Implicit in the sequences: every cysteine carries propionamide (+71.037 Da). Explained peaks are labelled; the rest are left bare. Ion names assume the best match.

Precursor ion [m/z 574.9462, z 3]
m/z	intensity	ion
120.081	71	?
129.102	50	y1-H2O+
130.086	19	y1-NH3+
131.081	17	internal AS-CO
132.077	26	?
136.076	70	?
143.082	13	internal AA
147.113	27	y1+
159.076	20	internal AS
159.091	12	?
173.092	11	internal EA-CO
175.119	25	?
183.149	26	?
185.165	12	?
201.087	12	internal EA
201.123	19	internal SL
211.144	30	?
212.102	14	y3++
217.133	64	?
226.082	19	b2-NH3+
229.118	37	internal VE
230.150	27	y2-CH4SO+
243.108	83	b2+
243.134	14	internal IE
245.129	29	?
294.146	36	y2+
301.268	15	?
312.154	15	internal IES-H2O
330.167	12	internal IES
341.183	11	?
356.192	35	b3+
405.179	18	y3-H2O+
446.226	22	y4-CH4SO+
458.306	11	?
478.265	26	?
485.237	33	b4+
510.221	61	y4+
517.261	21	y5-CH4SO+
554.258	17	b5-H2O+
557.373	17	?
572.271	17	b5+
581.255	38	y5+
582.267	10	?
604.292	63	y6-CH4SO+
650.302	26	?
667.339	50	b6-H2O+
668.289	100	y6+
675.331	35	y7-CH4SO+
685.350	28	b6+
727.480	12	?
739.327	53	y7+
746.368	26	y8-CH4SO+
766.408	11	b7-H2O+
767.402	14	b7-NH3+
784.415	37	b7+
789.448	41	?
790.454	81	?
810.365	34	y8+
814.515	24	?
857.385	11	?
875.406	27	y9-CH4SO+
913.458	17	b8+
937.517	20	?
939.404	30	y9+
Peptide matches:
#1 NQIESLVEAASASEM[Oxidation]K, 99%
Modifications: oxidation on M15
Formula: C70H119N19O29S
Monoisotopic mass: 1721.8142 Da
Precursor mass error: +1.5 ppm
Bonds covered: 14 of 15
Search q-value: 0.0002
Source protein: Nop domain-containing protein (PANT1444_LOCUS20872, A0A7S0NG10)
Residues: 123-138
Neutral mass: 1721.817 Da
Order taken from the database: N1-Q2

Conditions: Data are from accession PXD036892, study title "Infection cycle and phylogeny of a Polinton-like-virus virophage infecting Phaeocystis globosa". Sample conditions: method: Q Exactive HF. Digestion was done with trypsin. Fragmentation used: HCD.